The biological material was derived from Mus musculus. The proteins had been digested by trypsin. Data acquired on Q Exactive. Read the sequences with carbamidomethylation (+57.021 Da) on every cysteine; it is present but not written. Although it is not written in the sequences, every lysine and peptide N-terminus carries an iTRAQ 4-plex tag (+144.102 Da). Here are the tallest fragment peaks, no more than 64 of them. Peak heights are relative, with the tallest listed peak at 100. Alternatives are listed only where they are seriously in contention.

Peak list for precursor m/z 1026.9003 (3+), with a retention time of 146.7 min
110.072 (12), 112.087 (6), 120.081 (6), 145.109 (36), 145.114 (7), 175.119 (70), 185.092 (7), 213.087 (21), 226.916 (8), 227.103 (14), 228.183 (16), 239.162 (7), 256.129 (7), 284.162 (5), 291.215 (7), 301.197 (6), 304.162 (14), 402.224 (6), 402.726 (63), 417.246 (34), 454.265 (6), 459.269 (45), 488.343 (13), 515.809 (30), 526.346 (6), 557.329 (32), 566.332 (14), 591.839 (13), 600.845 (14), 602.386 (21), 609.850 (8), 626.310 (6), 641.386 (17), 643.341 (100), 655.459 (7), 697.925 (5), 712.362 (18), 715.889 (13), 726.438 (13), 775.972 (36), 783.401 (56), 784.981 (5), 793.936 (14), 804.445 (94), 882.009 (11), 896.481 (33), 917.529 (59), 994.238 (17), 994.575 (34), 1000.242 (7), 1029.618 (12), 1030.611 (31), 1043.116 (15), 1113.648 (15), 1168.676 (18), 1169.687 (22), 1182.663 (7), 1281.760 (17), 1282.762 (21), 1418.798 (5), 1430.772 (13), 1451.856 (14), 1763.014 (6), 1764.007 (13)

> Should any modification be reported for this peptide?
Yes. To be listed: phosphorylation on S19.

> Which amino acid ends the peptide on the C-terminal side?
That is arginine (R).

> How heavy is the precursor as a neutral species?
The expression (m/z − 1.00728) × 3 evaluates to 3077.679 Da.

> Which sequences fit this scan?
AKNSDLLTSPDVGLLKLAS(ph)PELER [99%]

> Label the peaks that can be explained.
  175.119 y1+ +R
  304.162 y2+ +E
  417.246 y3+ +L
  643.341 y5+ +PE
  488.343 b2+ +AK
  602.386 b3+ +N
  804.445 b5+ +SD
  402.726 b5++
  917.529 b6+ +L
  459.269 b6++
  1030.611 b7+ +L
  515.809 b7++
  566.332 b8++ +T
  609.850 b9++ +S
  1430.772 b11+ +PD
  715.889 b11++
  793.936 b13++ +VG
  1043.116 b16++ +LLK
  626.310 y5-NH3+
  712.362 y6-H3PO4+
  783.401 y7-H3PO4+
  896.481 y8-H3PO4+
  1168.676 y9-H3PO4+
  1281.760 y10-H3PO4+
  641.386 y10-H3PO4++
  697.925 y11-H3PO4++
  726.438 y12-H3PO4++
  775.972 y13-H3PO4++
  1763.014 y15-H3PO4+
  882.009 y15-H3PO4++
  1113.648 b8-H2O+
  557.329 b8-H2O++
  600.845 b9-H2O++
  1169.687 b19-H3PO4++
  994.238 parent-H3PO4+++
  185.092 internal SP
  213.087 internal PD
  227.103 internal PE
  112.087 Imm-R-NH3
  145.109 cleaved tag
  994.575 parent-H3PO4+++ M+1
  1282.762 y10-H3PO4+ M+1
  1764.007 y15-H3PO4+ M+1

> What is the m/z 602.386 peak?
mz=602.386; ion=b3+; description=the first 3 residues (AKN), charge 1+